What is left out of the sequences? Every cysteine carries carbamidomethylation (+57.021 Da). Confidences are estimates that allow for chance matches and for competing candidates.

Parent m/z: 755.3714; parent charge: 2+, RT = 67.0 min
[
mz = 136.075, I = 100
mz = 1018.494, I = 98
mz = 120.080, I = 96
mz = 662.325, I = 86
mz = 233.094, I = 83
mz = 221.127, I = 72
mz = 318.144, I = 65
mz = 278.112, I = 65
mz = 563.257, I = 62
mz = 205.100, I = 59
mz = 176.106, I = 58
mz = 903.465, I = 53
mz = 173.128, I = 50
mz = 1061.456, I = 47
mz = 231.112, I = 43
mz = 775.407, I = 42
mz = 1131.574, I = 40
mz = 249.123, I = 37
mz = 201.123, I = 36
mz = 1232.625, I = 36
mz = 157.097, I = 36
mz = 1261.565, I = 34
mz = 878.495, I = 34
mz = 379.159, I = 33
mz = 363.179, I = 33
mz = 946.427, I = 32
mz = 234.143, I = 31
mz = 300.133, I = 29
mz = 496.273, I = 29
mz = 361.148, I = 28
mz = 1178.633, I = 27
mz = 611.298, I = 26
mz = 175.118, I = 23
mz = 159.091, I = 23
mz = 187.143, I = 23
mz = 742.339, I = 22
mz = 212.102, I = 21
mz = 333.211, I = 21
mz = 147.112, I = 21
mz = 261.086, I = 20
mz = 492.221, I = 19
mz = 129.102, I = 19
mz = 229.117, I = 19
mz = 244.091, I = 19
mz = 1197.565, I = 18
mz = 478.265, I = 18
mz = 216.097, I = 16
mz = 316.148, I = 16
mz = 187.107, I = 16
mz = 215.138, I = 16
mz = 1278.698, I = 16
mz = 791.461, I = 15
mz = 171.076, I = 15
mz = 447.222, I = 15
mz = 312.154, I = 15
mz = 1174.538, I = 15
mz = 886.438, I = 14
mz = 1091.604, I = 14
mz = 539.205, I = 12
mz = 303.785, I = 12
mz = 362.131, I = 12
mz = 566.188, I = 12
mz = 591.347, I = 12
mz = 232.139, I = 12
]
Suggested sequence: YNTLDQIVAEMGR
How sure: very strong, 99%
Mods: none; Chemical formula: C64H104N18O22S; Monoisotopic mass: 1508.7293 Da; Error: -0.7 ppm; Matched intensity: 38%; Protein match: Carboxypeptidase B-like (LOC116293336, A0A6P8HVA7); Protein positions: 114-126; Neutral mass: 1508.728 Da
Assigned peaks: 136.075 is immonium Y; 175.118 is y1; 232.139 is y2; 261.086 is b2-NH3; 278.112 is b2; 361.148 is b3-H2O; 362.131 is b3-NH3; 363.179 is y3; 379.159 is b3; 492.221 is y4; 563.257 is y5; 662.325 is y6; 775.407 is y7; 886.438 is y8-NH3; 903.465 is y8; 1018.494 is y9; 1131.574 is y10; 1232.625 is y11; 1261.565 is b11-NH3

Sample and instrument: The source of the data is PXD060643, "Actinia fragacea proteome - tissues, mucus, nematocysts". The sample was sourced from Actinia fragacea. The digest was prepared with trypsin. Precursors were fragmented using HCD; instrument: Q Exactive HF.